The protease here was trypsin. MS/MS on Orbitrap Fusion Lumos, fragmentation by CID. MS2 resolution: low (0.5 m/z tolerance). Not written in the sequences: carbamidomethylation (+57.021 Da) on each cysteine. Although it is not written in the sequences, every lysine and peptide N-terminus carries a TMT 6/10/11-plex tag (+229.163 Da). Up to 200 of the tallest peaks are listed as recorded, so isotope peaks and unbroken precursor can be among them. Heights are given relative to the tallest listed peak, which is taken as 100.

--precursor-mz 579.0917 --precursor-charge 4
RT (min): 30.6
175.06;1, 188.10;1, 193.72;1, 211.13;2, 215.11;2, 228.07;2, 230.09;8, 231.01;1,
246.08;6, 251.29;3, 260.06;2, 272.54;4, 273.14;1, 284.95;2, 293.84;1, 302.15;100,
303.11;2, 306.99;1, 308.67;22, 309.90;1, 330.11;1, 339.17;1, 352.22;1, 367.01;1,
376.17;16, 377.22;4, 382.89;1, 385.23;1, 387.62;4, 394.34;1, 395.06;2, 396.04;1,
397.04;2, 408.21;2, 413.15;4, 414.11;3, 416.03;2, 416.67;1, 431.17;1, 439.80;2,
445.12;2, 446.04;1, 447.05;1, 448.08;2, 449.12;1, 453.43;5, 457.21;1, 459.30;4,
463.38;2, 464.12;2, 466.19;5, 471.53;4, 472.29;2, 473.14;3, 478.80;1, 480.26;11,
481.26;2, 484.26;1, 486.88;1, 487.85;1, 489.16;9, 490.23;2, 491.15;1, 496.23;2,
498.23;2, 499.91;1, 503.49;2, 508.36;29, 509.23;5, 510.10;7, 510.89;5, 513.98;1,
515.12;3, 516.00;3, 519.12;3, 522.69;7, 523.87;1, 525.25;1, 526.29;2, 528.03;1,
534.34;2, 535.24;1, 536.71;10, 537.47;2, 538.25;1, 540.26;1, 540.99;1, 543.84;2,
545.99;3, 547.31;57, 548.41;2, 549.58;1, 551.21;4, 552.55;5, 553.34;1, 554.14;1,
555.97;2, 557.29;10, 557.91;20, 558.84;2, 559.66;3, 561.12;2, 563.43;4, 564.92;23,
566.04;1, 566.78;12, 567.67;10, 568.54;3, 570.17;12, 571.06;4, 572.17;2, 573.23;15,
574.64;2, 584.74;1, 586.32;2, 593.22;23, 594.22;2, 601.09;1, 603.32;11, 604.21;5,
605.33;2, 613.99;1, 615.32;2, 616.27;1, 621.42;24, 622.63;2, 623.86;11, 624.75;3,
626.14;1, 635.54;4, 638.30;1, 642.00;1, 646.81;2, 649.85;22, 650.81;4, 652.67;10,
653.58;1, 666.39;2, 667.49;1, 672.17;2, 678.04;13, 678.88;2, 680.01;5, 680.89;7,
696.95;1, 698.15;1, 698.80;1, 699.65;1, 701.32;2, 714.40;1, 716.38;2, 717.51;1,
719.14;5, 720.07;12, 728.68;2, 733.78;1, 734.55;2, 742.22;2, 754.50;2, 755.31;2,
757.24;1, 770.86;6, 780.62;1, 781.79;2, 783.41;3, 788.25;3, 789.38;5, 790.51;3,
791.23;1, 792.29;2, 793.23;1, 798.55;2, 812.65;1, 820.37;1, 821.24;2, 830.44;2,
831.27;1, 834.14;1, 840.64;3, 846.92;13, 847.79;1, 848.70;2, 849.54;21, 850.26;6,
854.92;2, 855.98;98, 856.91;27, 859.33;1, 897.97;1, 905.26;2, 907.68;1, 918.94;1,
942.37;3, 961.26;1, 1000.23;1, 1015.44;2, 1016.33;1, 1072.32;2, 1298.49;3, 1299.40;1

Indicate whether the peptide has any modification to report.
No modification to report.

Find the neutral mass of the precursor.
2312.338 Da, calculated as (m/z − 1.00728) × 4.

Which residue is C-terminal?
K = lysine.

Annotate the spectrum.
y1 +K: 376.17
y3 +AR: 603.32
y3^2: 302.15
y8^2: 564.92
y9^2 +L: 621.42
y10^2 +L: 678.04
y14^2: 849.54
y14^3: 566.78
b3^2 +RDD: 308.67
b7^2: 480.26
b8^2 +L: 536.71
b9^2 +L: 593.22
b10^2 +L: 649.85
b14^2: 855.98
b14-H2O^2: 846.92
y7^2 or y12-H2O^3: 508.36
y1 13C: 377.22
y3 13C: 604.21

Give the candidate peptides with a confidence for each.
RDDGTGQLLLPLSDARK (99%)

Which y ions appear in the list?
y1, y3, y8, y9, y10 and y14.

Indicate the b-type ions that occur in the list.
b3, b7, b8, b9, b10 and b14.